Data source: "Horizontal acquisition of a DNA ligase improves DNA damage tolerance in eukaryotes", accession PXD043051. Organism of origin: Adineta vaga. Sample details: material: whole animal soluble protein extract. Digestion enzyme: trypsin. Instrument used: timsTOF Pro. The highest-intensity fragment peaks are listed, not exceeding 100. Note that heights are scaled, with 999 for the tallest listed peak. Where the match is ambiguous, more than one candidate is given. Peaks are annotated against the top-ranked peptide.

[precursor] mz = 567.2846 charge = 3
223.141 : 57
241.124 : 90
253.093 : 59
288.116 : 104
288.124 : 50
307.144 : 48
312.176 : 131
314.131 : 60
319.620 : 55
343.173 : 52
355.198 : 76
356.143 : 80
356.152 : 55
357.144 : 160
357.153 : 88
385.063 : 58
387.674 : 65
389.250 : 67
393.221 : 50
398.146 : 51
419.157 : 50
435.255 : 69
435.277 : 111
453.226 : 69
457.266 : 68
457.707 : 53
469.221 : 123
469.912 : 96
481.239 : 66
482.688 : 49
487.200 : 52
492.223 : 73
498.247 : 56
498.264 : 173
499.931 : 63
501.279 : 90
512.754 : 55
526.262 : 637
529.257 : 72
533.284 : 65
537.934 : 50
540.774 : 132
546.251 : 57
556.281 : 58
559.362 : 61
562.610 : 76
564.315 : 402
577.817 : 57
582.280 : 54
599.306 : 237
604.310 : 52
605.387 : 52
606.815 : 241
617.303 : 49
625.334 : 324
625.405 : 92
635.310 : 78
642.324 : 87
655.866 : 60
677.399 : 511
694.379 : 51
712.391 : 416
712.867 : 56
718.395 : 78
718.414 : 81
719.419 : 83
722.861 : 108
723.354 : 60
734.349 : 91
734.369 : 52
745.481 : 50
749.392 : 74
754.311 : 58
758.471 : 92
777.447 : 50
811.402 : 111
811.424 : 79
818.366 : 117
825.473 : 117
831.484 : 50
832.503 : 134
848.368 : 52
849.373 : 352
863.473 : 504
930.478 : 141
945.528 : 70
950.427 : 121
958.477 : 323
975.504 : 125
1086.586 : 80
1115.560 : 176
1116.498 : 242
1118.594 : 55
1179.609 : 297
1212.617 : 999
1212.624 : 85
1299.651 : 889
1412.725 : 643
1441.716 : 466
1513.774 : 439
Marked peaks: b3+ 288.116, y3+ 435.277, y4+ 564.315, y9++ 606.815, y5+ 677.399, y6+ 863.473, y8+ 1115.560, y9+ 1212.617, y10+ 1299.651, y11+ 1412.725, y12+ 1513.774
Match: GETLSPDHWLELFR
How sure: low, 50%
Alternatives: GETLSPDHWIELFR - low, 50%
The I/L forms fit the peaks equally well.
Precursor neutral mass: 1698.832 Da